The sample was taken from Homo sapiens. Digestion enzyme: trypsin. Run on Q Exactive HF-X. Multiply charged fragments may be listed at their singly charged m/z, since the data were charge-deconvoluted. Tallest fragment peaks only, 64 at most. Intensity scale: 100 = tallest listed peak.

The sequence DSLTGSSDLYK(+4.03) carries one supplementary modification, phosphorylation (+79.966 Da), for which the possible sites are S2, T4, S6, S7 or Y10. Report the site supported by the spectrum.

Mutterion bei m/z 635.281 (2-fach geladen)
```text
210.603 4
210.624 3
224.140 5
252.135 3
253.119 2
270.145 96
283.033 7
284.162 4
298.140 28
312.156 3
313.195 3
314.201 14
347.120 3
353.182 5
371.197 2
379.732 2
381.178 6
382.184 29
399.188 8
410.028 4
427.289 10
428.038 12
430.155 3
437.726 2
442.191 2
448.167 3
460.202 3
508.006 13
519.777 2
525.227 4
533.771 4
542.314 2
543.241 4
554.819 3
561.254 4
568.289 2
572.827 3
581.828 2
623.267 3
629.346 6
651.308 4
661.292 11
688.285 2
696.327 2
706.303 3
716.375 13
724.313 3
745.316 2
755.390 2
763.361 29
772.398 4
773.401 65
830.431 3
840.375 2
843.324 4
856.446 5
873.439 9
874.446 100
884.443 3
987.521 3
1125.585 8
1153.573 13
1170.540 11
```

S2 is the modified position, so the peptide reads DS(+79.97)LTGSSDLYK(+4.03). Placement on S2 fits b2 at 283.033, y8 at 874.446 and y9 at 987.521; placement on T4 does not. For y6 at 716.375, y7 at 773.401 and y8 at 874.446, S2 gives a match and placement on S6 gives none. Judged by y6 at 716.375, y7 at 773.401 and y8 at 874.446, the fit is to S2 and not to S7.

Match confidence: 99%
Peak labels:
* 314.20 = y2
* 427.29 = y3
* 542.31 = y4
* 629.35 = y5
* 716.38 = y6
* 773.40 = y7
* 874.45 = y8
* 437.73 = y8²⁺
* 987.52 = y9
* 283.03 = b2
* 755.39 = y7-H2O
* 856.45 = y8-H2O
* 298.14 = b3-H3PO4
* 399.19 = b4-H3PO4
* 543.24 = b6-H3PO4
* 347.12 = int GSSD